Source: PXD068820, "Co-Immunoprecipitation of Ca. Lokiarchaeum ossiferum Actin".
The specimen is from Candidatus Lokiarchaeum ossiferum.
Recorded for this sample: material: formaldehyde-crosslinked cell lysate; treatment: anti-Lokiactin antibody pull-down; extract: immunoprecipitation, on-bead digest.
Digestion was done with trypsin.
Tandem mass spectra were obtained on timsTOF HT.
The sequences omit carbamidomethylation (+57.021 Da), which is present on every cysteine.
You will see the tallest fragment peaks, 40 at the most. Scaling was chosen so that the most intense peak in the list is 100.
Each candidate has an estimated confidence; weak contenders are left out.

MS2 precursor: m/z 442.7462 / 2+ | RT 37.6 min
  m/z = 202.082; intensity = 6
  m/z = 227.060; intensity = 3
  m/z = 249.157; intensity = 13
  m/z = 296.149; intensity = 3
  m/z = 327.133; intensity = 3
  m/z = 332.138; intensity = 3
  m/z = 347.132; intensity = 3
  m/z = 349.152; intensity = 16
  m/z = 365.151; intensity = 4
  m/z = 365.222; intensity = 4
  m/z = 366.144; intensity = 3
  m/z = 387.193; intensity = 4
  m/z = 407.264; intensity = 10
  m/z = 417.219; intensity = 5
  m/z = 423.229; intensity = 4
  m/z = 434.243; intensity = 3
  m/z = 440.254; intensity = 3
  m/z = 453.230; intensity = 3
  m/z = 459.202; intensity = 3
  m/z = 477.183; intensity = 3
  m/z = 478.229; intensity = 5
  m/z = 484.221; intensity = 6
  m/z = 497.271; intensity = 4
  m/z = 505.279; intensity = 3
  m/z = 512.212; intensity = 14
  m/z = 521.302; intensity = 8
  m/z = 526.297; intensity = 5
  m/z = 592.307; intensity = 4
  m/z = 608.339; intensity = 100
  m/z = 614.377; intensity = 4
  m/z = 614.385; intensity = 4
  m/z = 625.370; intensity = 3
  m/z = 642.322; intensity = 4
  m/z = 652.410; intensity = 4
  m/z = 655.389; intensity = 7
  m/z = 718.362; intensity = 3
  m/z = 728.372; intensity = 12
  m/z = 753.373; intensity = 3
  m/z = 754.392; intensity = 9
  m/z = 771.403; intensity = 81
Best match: LYSNFLK
Estimated confidence: 0.90
Modifications: none; Chemical formula: C43H65N9O11; Share of listed intensity explained: 66%; Bonds covered: 4 of 6; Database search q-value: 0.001; Organism: Candidatus Lokiarchaeum; Order not fixed by the main ion series: F5-K7
Matched peaks:
int(SN) 202.08
a2 249.16
int(SNF) 349.15
y3 407.26
b4 478.23
int(YSNF) 512.21
y4 521.30
y5 608.34
y6 771.40